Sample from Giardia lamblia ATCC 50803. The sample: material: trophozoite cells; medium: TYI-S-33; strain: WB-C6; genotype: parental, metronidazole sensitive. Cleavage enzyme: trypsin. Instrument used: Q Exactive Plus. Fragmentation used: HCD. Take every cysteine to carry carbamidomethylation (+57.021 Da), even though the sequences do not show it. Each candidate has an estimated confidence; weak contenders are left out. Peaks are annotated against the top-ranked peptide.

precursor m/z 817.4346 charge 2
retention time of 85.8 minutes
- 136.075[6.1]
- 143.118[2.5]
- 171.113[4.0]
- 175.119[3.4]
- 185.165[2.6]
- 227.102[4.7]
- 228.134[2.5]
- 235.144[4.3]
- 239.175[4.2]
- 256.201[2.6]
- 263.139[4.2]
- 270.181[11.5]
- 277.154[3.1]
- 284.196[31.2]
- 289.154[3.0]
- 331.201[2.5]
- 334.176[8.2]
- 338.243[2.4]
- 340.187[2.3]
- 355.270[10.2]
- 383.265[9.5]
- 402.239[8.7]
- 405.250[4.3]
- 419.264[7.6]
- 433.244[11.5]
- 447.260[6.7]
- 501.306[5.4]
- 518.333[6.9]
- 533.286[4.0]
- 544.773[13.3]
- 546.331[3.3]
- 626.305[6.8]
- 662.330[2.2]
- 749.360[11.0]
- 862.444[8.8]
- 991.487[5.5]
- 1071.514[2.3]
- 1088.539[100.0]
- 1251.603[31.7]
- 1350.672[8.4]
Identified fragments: y1 175.119, y4 533.286, y5 662.330, y6 749.360, y7 862.444, y8 991.487, y9 1088.539, y9++ 544.773, y10 1251.603, y10++ 626.305, y11 1350.672, b2 171.113, b3 284.196, b4 383.265, b5 546.331, y9-NH3 1071.514, a2 143.118, a3 256.201, a4 355.270, a5 518.333, int PE 227.102, int QV 228.134, int VY-CO 235.144, int VY 263.139, int GIV 270.181, int PEI 340.187, int GIVY 433.244, imm Y 136.075
First choice: LGIVYPEISEMQVR
ID confidence: 99%
Molecular formula: C73H120N18O22S; Precursor mass error: +0.1 ppm; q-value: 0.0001